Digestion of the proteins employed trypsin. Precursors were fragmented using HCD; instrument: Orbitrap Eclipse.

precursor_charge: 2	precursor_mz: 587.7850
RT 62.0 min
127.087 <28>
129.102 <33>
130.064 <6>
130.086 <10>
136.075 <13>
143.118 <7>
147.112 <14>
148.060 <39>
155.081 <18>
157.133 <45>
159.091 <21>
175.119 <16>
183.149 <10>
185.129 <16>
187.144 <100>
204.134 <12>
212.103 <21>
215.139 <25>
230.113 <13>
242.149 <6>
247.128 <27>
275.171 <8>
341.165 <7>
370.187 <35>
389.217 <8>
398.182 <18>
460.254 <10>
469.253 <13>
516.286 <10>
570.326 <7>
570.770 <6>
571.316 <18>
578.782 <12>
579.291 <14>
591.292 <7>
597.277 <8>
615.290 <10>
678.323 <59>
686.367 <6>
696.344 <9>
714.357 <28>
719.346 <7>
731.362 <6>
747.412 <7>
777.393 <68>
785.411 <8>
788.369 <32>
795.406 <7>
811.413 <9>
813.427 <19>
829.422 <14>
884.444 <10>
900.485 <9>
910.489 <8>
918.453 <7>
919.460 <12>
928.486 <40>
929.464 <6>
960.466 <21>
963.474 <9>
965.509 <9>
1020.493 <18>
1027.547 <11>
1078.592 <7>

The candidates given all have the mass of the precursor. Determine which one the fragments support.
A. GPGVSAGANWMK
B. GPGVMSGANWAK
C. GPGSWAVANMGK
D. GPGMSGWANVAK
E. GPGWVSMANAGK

Answer: E

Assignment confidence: near certain, 99%
Peak labels: 127.087 is a2; 129.102 is y1-H2O; 130.086 is y1-NH3; 147.112 is y1; 155.081 is b2; 159.091 is imm(W); 204.134 is y2; 212.103 is b3; 275.171 is y3; 370.187 is a4; 389.217 is y4; 398.182 is b4; 460.254 is y5; 578.782 is parent-H2O++; 591.292 is y6; 678.323 is y7; 777.393 is y8; 963.474 is y9; 1020.493 is y10